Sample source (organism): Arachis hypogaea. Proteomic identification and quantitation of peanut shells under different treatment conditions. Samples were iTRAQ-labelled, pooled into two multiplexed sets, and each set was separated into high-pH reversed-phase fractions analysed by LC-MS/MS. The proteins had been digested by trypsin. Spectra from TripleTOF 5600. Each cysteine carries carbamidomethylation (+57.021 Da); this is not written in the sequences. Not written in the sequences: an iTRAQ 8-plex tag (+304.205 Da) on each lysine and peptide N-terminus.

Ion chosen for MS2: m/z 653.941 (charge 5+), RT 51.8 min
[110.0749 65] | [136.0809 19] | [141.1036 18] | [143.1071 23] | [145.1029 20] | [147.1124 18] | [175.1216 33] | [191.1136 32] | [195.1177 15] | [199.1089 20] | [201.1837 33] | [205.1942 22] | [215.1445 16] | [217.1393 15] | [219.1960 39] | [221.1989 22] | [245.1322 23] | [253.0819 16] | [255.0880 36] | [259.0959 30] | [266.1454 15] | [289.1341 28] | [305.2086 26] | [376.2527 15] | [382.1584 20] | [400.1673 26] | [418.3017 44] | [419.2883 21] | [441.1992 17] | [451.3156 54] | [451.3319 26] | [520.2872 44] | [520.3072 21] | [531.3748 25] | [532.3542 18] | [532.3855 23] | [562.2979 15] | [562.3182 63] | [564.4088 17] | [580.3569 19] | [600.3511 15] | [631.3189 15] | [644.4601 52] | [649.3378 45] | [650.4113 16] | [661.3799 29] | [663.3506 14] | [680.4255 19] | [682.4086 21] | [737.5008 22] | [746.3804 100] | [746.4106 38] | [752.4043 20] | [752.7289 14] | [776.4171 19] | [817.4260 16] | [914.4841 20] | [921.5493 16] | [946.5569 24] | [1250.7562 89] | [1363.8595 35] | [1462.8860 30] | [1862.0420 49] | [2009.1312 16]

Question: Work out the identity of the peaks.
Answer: 175.1216 y1, 520.2872 y4, 649.3378 y5, 746.3804 y6, 817.4260 y7, 914.4841 y8, 737.5008 b1, 1250.7562 b6, 1363.8595 b7, 1462.8860 b8, 1862.0420 b11, 2009.1312 b12, 752.4043 b14^3+, 289.1341 y2-NH3, 631.3189 y5-H2O

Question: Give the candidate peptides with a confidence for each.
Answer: KLGIDDLVHFDFMDPPAPETLMR (confidence 99%)

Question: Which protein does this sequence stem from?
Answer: RNA helicase (Ahy_B07g086463, A0A444YA51), residues 443 to 465 (other genes whose proteins hold it: 3).